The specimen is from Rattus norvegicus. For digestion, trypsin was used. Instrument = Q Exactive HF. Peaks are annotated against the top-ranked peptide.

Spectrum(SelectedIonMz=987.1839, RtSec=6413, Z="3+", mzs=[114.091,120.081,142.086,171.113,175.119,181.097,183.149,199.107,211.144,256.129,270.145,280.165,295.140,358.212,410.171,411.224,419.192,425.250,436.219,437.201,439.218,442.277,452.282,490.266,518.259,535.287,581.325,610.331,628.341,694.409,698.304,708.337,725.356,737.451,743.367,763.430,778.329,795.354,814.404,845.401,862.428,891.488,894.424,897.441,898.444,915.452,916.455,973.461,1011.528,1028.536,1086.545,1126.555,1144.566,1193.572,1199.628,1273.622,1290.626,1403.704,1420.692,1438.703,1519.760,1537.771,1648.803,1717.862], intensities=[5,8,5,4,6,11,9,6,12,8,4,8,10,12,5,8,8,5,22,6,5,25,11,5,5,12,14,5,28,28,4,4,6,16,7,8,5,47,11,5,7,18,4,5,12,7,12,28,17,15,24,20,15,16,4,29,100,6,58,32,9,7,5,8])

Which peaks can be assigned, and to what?
175.119 -> y1; 698.304 -> y5; 795.354 -> y6; 894.424 -> y7; 1193.572 -> y10; 1290.626 -> y11; 1403.704 -> y12; 452.282 -> b1; 581.325 -> b2; 694.409 -> b3; 845.401 -> b4; 973.461 -> b5; 1086.545 -> b6; 1199.628 -> b7; 778.329 -> y6-NH3; 358.212 -> int(PLF); 120.081 -> immonium F

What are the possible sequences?
[TMTpro]-FELC[Trioxidation]QLLPLFLPPTTVPPEC[Carbamidomethyl]HR, probability 90%

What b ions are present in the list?
b1, b2, b3, b4, b5, b6 and b7.

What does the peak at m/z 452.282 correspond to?
m/z 452.282 corresponds to b1, i.e. the first residue (F), charge 1+.

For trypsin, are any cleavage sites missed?
Zero missed sites.

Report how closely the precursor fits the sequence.
Error -0.3 ppm vs. calculated m/z 987.1842.